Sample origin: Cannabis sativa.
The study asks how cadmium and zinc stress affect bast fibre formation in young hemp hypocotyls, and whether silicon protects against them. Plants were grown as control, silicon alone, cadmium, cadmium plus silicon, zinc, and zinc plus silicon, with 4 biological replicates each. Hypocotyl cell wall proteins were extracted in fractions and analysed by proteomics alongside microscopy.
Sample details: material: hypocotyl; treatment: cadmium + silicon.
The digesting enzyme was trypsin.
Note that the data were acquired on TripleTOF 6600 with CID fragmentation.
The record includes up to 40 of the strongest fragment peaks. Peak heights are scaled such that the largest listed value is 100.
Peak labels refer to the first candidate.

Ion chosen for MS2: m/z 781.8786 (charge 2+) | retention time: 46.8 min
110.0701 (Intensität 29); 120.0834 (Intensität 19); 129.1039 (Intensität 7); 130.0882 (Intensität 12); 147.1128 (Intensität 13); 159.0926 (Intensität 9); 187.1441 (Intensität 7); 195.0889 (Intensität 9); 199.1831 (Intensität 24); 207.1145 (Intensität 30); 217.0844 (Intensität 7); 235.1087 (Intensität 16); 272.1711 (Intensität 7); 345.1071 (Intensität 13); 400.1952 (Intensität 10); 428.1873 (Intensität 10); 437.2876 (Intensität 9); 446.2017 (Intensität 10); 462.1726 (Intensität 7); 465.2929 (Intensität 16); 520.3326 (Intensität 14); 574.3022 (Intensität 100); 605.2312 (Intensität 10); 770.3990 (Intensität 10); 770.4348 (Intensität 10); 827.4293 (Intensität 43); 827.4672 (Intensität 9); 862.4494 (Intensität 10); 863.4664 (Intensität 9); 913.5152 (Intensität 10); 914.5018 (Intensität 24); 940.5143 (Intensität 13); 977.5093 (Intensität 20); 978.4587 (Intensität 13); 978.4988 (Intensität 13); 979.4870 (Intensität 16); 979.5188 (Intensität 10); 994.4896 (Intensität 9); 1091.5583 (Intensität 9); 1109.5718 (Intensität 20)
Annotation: 147.1128 (y(1) +K); 574.3022 (y(5)); 770.4348 (y(7) +PV); 827.4293 (y(8) +G); 940.5143 (y(9) +L); 235.1087 (b(2) +SF); 129.1039 (y(1)-H2O); 130.0882 (y(1)-NH3); 979.5188 (y(10)-H2O); 605.2312 (b(6)-H2O); 207.1145 (a(2)); 217.0844 (internal-DT); 120.0834 (imm. F); 159.0926 (imm. W)
Match: SFDDTGLGPVPSGWK
Reliability: probable
Modified residues: none
Molecular formula: C71H103N17O23
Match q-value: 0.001
Observed mass: 1561.743 Da
Residues whose order the peaks leave open: S1-F2, D3-G6, P9-V10, P11-W14